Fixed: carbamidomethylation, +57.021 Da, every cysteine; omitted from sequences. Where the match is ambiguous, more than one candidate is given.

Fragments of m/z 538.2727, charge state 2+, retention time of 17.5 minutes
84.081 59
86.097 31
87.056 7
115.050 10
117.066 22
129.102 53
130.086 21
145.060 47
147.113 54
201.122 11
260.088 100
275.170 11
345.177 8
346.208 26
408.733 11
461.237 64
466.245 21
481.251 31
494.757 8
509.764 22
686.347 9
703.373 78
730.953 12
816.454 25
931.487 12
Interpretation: SGDLK(+114.04)DAQK
Confidence in the match: confident
Not ruled out: none
Formula: C43H74N14O18 | Precursor neutral mass: 1074.531 Da | Order not shown by the fragments: none
Interpreted peaks: 84.081 is immonium K-NH3 | 86.097 is immonium L/I | 117.066 is a2 | 129.102 is y1-H2O | 130.086 is y1-NH3 | 145.060 is b2 | 147.113 is y1 | 260.088 is b3 | 275.170 is y2 | 346.208 is y3 | 408.733 is y6^2 | 461.237 is y4 | 466.245 is y7^2 | 494.757 is y8^2 | 686.347 is y5-NH3 | 703.373 is y5 | 816.454 is y6 | 931.487 is y7

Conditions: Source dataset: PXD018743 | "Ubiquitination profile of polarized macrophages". Sample source (organism): Mus musculus. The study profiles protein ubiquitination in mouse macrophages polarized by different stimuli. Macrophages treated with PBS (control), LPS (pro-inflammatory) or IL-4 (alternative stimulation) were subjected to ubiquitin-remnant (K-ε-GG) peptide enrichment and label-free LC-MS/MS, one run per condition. Sample conditions: material: macrophages; treatment: interleukin-4; extract: K-ε-GG ubiquitin remnant peptide enrichment. Proteins were digested with trypsin. Acquisition: HCD on Q Exactive.